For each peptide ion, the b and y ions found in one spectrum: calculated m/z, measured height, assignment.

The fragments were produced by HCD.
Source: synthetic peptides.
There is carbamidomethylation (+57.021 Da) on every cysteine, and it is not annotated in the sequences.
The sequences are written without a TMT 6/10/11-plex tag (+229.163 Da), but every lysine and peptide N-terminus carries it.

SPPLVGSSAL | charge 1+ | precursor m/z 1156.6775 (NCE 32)
317.202 (I=3999) <b1>
414.255 (I=400) <b2>
511.308 (I=100) <b3>
533.293 (I=500) <y6>
624.392 (I=3601) <b4>
646.377 (I=100) <y7>
723.460 (I=3201) <b5>
743.430 (I=800) <y8>
780.482 (I=900) <b6>
840.483 (I=10000) <y9>
867.514 (I=700) <b7>
954.546 (I=700) <b8>
1025.583 (I=600) <b9>

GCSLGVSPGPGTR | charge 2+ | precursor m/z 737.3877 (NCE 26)
175.119 (I=2300) <y1>
287.192 (I=1300) <b1>
430.241 (I=1000) <y4>
447.222 (I=1899) <b2>
534.254 (I=1500) <b3>
584.315 (I=4800) <y6>
647.338 (I=2800) <b4>
671.347 (I=4099) <y7>
704.360 (I=1300) <b5>
770.416 (I=700) <y8>
803.428 (I=5898) <b6>
827.437 (I=3201) <y9>
890.460 (I=10000) <b7>
940.521 (I=2000) <y10>
1027.553 (I=1899) <y11>
1044.535 (I=1899) <b9>
1187.584 (I=1100) <y12>
1299.656 (I=2000) <b12>

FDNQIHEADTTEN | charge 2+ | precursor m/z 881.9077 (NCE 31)
133.061 (I=300) <y1>
262.103 (I=600) <y2>
363.151 (I=700) <y3>
377.239 (I=1000) <b1>
464.199 (I=300) <y4>
492.266 (I=3501) <b2>
492.759 (I=6802) <b6(2+)>
557.280 (I=9199) <b7(2+)>
592.799 (I=4600) <b8(2+)>
606.308 (I=1000) <b3>
650.312 (I=10000) <b9(2+)>
700.836 (I=2500) <b10(2+)>
734.367 (I=9199) <b4>
751.360 (I=1000) <b11(2+)>
815.881 (I=2200) <b12(2+)>
847.451 (I=9502) <b5>
916.364 (I=1500) <y8>
984.510 (I=2500) <b6>
1113.553 (I=1400) <b7>
1299.617 (I=400) <b9>

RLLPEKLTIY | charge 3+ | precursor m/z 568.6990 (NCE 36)
182.081 (I=2470) <y1>
193.639 (I=941) <b1(2+)>
250.181 (I=588) <b2(2+)>
295.165 (I=1294) <y2>
306.723 (I=941) <b3(2+)>
355.250 (I=353) <b4(2+)>
386.271 (I=588) <b1>
419.771 (I=1412) <b5(2+)>
499.355 (I=3530) <b2>
546.829 (I=235) <y7(2+)>
598.400 (I=4354) <b6(2+)>
612.439 (I=1176) <b3>
654.942 (I=4940) <b7(2+)>
705.466 (I=10000) <b8(2+)>
762.008 (I=1294) <b9(2+)>
838.535 (I=1059) <b5>
866.555 (I=588) <y5>
995.597 (I=235) <y6>
1092.650 (I=1059) <y7>

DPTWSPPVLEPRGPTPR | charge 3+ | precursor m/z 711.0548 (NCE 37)
175.119 (I=1500) <y1>
272.172 (I=700) <y2>
345.197 (I=10000) <b1>
390.727 (I=9199) <y7(2+)>
442.250 (I=300) <b2>
470.272 (I=300) <y4>
511.791 (I=200) <y9(2+)>
527.294 (I=1500) <y5>
543.298 (I=1700) <b3>
609.851 (I=300) <y11(2+)>
658.378 (I=3301) <y12(2+)>
701.894 (I=1500) <y13(2+)>
729.377 (I=1700) <b4>
780.448 (I=1300) <y7>
794.933 (I=700) <y14(2+)>
802.935 (I=300) <b12(2+)>
816.409 (I=3899) <b5>
831.446 (I=100) <b13(2+)>
845.457 (I=400) <y15(2+)>
893.984 (I=6401) <y16(2+)>
909.490 (I=100) <y8>
930.496 (I=300) <b15(2+)>
979.023 (I=100) <b16(2+)>
1109.583 (I=200) <b8>
1218.695 (I=200) <y11>
1222.667 (I=200) <b9>
1315.748 (I=200) <y12>
1351.710 (I=400) <b10>